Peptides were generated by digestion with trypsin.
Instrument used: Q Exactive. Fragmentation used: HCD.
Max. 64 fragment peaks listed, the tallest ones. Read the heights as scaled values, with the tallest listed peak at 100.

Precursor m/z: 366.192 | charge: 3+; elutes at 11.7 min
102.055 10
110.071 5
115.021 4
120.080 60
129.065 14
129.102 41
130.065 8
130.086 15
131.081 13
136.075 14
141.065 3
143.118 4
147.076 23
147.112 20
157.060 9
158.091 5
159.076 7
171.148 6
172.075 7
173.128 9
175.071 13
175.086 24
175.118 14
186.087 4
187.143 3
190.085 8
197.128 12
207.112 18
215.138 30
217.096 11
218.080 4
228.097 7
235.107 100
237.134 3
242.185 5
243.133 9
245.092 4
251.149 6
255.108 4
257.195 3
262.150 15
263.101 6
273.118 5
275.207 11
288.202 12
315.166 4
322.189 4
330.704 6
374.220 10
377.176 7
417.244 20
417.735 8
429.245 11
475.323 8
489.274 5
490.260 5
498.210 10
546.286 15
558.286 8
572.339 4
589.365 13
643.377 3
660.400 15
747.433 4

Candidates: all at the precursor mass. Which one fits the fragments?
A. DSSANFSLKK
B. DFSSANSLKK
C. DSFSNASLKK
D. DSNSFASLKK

Answer: B

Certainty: 99%
Ions assigned: imm. F = 120.080 | y1-H2O = 129.102 | y1-NH3 = 130.086 | y1 = 147.112 | a2 = 235.107 | b2-H2O = 245.092 | SAN-H2O internal = 255.108 | y2-H2O = 257.195 | b2 = 263.101 | SAN internal = 273.118 | y2 = 275.207 | NSL internal = 315.166 | y6-NH3++ = 322.189 | y6++ = 330.704 | y7++ = 374.220 | y8++ = 417.735 | y4 = 475.323 | y5-NH3 = 572.339 | y5 = 589.365 | y6-NH3 = 643.377 | y6 = 660.400 | y7 = 747.433